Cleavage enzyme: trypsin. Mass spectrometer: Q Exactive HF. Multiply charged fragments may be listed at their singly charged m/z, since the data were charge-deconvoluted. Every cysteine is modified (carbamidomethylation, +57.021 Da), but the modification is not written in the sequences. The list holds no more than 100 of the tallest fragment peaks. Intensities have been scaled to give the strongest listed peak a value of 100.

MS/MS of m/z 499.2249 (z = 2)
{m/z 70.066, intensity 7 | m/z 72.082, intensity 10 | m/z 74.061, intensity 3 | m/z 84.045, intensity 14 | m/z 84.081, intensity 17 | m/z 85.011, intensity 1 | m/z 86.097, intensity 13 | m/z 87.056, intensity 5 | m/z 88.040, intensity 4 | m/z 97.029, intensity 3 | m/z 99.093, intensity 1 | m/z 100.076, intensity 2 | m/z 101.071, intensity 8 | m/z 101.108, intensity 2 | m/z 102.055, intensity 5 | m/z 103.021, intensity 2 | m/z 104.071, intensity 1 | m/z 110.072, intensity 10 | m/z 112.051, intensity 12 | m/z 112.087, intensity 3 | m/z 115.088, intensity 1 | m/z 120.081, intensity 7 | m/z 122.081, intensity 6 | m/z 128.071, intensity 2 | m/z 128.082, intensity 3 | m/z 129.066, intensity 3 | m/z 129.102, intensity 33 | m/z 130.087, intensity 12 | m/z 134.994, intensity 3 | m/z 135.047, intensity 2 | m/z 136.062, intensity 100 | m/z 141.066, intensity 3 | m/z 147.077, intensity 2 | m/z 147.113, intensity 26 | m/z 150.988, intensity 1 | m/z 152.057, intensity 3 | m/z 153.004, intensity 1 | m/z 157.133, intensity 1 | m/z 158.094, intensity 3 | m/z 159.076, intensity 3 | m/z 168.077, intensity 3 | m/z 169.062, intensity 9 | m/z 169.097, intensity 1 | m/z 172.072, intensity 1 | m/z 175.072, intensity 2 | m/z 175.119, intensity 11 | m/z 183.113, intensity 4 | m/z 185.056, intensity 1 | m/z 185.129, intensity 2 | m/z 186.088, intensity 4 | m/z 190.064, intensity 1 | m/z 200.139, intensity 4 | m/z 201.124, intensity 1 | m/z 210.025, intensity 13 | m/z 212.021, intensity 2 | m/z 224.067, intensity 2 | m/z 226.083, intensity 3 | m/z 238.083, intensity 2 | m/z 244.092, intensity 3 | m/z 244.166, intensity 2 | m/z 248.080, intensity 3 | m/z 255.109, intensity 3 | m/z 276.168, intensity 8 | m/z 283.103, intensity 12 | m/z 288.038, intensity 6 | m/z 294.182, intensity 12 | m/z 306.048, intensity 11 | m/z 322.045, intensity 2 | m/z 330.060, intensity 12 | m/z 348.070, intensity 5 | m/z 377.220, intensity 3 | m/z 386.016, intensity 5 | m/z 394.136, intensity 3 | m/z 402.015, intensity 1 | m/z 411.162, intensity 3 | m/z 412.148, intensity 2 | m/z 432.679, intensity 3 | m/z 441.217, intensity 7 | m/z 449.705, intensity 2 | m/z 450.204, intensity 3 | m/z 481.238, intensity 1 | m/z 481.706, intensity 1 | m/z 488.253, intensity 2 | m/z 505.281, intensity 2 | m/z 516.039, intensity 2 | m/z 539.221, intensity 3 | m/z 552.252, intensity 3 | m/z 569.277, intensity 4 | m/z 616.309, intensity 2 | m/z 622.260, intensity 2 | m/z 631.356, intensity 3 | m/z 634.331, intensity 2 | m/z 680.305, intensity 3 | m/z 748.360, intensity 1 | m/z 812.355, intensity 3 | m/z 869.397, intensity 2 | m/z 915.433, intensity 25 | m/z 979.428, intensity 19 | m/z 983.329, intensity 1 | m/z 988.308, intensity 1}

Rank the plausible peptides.
QGNEQM[+15.9949]FK, 99%

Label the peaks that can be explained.
147.113 = y1, 294.182 = y2, 441.217 = y3, 569.277 = y4, 812.355 = y6, 869.397 = y7, 186.088 = b2, 129.102 = y1-H2O, 130.087 = y1-NH3, 377.220 = y3-CH4SO, 505.281 = y4-CH4SO, 552.252 = y4-NH3, 680.305 = y5-H2O, 748.360 = y6-CH4SO, 168.077 = b2-H2O, 169.062 = b2-NH3, 283.103 = b3-NH3, 411.162 = b4-H2O, 412.148 = b4-NH3, 539.221 = b5-H2O, 101.071 = a1, 158.094 = a2, 84.045 = immonium E-H2O, 84.081 = immonium K-NH3, 87.056 = immonium N, 101.108 = immonium K, 102.055 = immonium E, 120.081 = immonium F

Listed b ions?
b2.

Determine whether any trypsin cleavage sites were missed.
Missed sites: 0.

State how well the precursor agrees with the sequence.
Expected m/z 499.2240; deviation +1.8 ppm.

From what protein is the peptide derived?
Transaminated amino acid decarboxylase (ARO10, Q06408, Saccharomyces cerevisiae), residues 365 to 372.